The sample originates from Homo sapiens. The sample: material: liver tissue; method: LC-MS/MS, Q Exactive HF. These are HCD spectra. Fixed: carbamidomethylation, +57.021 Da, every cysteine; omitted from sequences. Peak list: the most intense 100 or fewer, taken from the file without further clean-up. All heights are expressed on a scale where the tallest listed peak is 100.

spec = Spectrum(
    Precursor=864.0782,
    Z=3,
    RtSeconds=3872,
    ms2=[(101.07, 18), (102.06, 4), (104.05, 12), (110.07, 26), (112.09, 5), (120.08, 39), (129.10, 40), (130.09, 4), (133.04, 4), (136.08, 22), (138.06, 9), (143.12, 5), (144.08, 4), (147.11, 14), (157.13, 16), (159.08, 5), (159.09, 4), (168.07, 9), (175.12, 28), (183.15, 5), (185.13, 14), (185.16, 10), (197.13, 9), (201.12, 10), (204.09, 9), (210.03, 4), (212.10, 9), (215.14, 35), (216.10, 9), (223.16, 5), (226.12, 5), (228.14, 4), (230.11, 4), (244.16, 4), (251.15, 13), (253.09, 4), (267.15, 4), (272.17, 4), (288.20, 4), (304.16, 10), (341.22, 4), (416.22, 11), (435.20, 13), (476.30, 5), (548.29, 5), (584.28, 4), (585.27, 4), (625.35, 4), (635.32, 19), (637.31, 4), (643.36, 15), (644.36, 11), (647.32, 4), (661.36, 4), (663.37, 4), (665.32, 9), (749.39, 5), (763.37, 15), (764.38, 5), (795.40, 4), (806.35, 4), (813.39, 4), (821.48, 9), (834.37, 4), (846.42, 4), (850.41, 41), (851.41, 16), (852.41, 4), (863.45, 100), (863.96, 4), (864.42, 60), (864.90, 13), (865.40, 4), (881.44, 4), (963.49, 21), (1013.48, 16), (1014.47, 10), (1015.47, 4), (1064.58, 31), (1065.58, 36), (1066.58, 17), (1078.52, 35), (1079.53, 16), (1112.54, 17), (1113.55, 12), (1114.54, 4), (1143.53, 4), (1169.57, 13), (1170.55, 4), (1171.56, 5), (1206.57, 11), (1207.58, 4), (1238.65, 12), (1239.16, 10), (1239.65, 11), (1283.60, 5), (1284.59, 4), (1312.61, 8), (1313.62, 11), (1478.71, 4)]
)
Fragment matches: 175.12 (y1+); 304.16 (y2+); 435.20 (y3+); 548.29 (y4+); 635.32 (y5+); 763.37 (y6+); 850.41 (y7+); 963.49 (y8+); 1078.52 (y9+); 1206.57 (y10+); 1478.71 (y13+); 846.42 (y15++); 185.13 (b2+); 665.32 (b6+); 1013.48 (b9+); 1112.54 (b10+); 1169.57 (b11+); 585.27 (b11++); 1283.60 (b12+); 647.32 (b6-H2O+); 157.13 (a2+); 201.12 (LS internal); 212.10 (TQ-H2O internal); 216.10 (NT internal); 230.11 (TQ internal); 253.09 (DH internal); 416.22 (LSQS internal); 101.07 (imm. Q); 102.06 (imm. E); 104.05 (imm. M); 110.07 (imm. H); 112.09 (imm. R-NH3); 120.08 (imm. F); 764.38 (y6+ isotope); 851.41 (y7+ isotope); 852.41 (y7+ 2nd isotope); 1014.47 (b9+ isotope); 1015.47 (b9+ 2nd isotope); 1079.53 (y9+ isotope); 1113.55 (b10+ isotope); 1114.54 (b10+ 2nd isotope); 1207.58 (y10+ isotope); 1284.59 (b12+ isotope)
Proposed peptides:
#1 ALEVDHFSNVGNTQDLSQSIMER [99%]
Modifications: none; Elemental formula: C108H172N32O40S; Mass error: -0.1 ppm; Bond coverage: 17 of 22; Protein's organism: Homo sapiens; Measured neutral mass: 2589.213 Da; Order taken from the database: A1-L2, E3-H6, F7-S8